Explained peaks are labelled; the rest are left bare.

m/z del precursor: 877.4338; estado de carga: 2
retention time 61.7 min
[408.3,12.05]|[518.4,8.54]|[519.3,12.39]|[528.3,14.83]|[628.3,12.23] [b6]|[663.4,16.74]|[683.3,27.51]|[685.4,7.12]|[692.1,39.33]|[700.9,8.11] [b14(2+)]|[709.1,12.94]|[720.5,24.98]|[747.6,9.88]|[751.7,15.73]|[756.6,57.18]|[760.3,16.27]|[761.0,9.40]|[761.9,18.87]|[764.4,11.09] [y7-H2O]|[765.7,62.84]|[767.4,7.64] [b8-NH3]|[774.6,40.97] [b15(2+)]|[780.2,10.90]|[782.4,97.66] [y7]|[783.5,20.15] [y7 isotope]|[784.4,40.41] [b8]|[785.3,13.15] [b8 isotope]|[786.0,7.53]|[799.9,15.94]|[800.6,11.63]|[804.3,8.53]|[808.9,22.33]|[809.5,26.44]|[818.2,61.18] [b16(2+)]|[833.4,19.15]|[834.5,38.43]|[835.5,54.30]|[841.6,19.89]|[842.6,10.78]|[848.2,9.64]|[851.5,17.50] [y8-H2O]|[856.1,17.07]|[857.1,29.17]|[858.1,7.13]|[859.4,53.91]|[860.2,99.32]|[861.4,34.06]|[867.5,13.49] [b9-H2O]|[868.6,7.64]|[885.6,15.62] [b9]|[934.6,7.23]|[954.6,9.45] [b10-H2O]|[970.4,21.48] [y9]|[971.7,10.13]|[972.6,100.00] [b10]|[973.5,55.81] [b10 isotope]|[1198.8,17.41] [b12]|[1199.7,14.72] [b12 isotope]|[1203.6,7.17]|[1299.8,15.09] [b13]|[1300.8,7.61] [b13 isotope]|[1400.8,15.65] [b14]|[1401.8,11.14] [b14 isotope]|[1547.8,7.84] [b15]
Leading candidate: LAGTERGVTSPETTFST
Certainty: 99%
PTMs: none
Elemental formula: C74H120N20O29
Share of listed intensity explained: 42%
Organism: Bacillus subtilis
Cleavage: one end was not made by the enzyme
Residues whose order the peaks leave open: L1-R6, G7-V8, P11-E12

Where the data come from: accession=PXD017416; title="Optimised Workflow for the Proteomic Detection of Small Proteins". Source species: Bacillus subtilis subsp. subtilis str. 168. Sample details: strain: 168 trp+; material: cells; extract: Lys-C digest; method: LTQ Orbitrap Elite, CID. Fragmentation: CID. Low-resolution MS/MS; allow 0.5 m/z on fragment masses.